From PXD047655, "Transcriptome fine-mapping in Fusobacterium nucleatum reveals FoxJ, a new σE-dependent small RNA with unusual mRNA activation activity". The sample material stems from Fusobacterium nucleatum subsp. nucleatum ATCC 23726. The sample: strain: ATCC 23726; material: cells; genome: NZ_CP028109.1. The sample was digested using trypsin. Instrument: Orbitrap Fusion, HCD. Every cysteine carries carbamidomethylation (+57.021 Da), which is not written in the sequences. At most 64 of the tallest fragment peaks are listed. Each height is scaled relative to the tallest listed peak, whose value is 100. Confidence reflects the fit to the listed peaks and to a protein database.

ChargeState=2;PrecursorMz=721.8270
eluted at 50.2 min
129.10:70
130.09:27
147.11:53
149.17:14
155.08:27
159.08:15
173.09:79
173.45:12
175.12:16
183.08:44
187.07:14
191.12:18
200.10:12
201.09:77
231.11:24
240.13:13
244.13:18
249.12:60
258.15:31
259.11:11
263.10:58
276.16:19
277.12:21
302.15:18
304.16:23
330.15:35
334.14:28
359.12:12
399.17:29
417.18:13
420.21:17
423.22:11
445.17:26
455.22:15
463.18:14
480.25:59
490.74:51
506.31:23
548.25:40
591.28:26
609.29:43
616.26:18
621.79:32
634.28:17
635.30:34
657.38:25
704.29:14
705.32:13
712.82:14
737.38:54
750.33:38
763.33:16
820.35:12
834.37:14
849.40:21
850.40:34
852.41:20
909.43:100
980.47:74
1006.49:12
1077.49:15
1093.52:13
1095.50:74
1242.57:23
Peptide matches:
* EAFDAGDKEGFEK (0.99)
Mods: none; Formula: C63H91N15O24; Explained intensity: 72%; Bond coverage: 11 of 12; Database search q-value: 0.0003; Stretches of unproven order: E1-A2
Ion assignments:
y1 147.11
y2 276.16
y3 423.22
y4 480.25
y5 609.29
y6 737.38
y7 852.41
y8 909.43
y8++ 455.22
y9 980.47
y9++ 490.74
y10 1095.50
y10++ 548.25
y11 1242.57
y11++ 621.79
b2 201.09
b4 463.18
b8 834.37
y1-H2O 129.10
y1-NH3 130.09
y2-H2O 258.15
y5-H2O 591.28
y10-H2O 1077.49
b2-H2O 183.08
b3-H2O 330.15
b4-H2O 445.17
a2 173.09
p-H2O++ 712.82
int DA-CO 159.08
int DA 187.07
int DK 244.13
int FE-CO 249.12
int FE-H2O 259.11
int FD 263.10
int FE 277.12
int AFD 334.14
int DAGD 359.12